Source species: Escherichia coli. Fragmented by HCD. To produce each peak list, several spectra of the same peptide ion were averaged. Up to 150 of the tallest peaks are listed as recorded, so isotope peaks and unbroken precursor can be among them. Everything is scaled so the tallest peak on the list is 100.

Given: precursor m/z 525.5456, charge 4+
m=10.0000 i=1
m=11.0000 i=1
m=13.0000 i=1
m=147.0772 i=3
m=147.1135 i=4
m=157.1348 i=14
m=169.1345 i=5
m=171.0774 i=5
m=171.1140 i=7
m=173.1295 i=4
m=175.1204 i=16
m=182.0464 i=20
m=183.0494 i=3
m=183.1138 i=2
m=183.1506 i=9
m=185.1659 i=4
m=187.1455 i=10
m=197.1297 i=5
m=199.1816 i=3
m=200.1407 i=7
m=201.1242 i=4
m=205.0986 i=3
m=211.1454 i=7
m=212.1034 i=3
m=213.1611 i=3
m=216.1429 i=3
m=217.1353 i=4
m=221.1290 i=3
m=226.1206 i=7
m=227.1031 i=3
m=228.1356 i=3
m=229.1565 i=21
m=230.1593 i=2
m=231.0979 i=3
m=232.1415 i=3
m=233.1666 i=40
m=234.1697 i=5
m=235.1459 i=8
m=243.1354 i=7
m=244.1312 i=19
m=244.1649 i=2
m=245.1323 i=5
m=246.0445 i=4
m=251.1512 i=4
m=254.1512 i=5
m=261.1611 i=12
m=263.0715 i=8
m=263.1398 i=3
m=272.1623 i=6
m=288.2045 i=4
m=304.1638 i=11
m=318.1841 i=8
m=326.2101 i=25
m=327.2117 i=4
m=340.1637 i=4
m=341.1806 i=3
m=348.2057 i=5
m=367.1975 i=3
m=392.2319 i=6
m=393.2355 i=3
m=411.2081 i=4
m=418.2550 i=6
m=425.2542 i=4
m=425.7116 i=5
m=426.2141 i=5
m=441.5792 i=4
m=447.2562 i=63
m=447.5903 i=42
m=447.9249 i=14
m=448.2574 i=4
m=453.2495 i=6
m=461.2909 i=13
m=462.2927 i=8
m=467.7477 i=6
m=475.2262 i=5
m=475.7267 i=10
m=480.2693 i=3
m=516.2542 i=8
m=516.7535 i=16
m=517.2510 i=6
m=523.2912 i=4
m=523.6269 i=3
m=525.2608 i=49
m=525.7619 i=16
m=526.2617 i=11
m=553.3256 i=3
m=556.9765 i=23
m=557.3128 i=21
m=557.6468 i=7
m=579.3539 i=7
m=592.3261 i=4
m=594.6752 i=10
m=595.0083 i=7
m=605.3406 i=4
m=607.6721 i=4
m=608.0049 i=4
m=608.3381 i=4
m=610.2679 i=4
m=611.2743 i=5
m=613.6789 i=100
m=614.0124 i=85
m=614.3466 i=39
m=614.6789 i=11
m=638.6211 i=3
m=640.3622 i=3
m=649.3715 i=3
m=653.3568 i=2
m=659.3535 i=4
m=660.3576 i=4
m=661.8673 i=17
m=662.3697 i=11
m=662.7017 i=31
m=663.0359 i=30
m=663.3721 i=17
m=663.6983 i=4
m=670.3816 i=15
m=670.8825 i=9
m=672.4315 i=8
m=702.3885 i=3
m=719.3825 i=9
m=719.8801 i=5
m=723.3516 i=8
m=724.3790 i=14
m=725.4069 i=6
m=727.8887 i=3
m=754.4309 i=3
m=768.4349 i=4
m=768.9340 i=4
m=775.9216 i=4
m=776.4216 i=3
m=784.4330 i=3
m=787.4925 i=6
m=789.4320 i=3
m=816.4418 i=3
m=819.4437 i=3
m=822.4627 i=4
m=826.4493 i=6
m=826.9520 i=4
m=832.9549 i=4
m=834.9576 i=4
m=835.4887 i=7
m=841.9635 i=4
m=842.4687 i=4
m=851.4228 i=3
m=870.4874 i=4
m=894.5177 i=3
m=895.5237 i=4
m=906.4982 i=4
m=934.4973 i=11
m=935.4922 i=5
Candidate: LFGLTIDPERLAAIREER
Estimated confidence: 0.99
Other possibilities: none in contention
Modified residues: none; Molecular formula: C93H155N27O28; Monoisotopic mass: 2098.1535 Da; Bond coverage: 10 of 17; Source protein: Phosphoenolpyruvate synthase regulatory protein (ppsR, P0A8A4); Position in protein: 204-221; Protein's organism: Escherichia coli; Residues whose order the peaks leave open: P8-A13, I14-E16
Peak annotations: 613.6789 = y16^3 | 614.0124 = y16^3 13C | 447.2562 = y11^3 | 447.5903 = y11^3 13C | 233.1666 = a2 | 614.3466 = y16^3 13C2 | 662.7017 = y17^3 | 663.0359 = y17^3 13C | 556.9765 = y14^3 | 557.3128 = y14^3 13C | 663.3721 = y17^3 13C2 | 661.8673 = y11-17^2 | 175.1204 = y1 | 670.3816 = y11^2 | 447.9249 = y11^3 13C2 | 261.1611 = b2 | 614.6789 = y16^3 13C3 | 304.1638 = y2 | 662.3697 = y11-17^2 13C | 594.6752 = y15^3 | 670.8825 = y11^2 13C | 719.3825 = y12-17^2 | 318.1841 = b3 | 595.0083 = y15^3 13C | 557.6468 = y14^3 13C2 | 171.1140 = int GL | 272.1623 = int GLT | 719.8801 = y12-17^2 13C | 234.1697 = a2 13C | 254.1512 = int GLT-18 | 834.9576 = y14^2 | 523.2912 = y13^3 | 775.9216 = y13-17^2 | 448.2574 = y11^3 13C3 | 663.6983 = y17^3 13C3 | 702.3885 = y5 | 776.4216 = y13-17^2 13C | 205.0986 = int FG | 727.8887 = y12^2 | 523.6269 = y13^3 13C | 784.4330 = y13^2 | 227.1031 = int PE